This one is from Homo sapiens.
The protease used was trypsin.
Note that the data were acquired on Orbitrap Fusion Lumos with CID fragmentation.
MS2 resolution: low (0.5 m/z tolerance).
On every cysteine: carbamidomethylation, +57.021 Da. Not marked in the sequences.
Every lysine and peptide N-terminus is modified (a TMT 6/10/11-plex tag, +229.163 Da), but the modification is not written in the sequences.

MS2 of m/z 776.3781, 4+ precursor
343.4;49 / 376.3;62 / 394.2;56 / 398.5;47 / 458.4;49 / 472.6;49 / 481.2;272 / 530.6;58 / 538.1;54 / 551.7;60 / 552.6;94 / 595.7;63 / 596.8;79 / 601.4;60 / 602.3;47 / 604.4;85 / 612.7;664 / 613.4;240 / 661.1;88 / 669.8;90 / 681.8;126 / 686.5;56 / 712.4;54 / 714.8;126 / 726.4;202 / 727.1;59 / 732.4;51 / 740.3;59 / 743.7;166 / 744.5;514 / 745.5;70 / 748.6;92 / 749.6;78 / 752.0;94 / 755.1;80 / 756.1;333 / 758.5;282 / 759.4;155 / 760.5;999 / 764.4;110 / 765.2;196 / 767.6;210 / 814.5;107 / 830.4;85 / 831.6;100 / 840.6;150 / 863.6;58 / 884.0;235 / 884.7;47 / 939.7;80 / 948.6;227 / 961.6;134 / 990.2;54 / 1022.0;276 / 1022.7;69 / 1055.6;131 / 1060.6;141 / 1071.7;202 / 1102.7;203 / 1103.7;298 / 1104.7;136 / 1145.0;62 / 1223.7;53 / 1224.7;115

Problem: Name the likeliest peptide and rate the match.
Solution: LDNNQM[Oxidation]VM[Oxidation]ESDILQEDHHTSQK (confident)

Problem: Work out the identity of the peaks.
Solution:
y1 376.3
y9++ 669.8
y10++ 726.4
y12++ 840.6
y13++ 884.0
y15++ 1022.0
y15+++ 681.8
y16++ 1071.7
y16+++ 714.8
y17++ 1145.0
b1 343.4
b2 458.4
b4 686.5
b5 814.5
b6 961.6
b7 1060.6
y12-H2O++ 831.6
y14++ or y6-H2O 948.6

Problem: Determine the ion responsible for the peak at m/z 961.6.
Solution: m/z 961.6 corresponds to b6, i.e. the first 6 residues (LDNNQM), charge 1+.

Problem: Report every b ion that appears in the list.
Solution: b1, b2, b4, b5, b6 and b7.

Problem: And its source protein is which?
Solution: Telomere-associated protein RIF1 (RIF1, Q5UIP0), residues 2098 to 2119.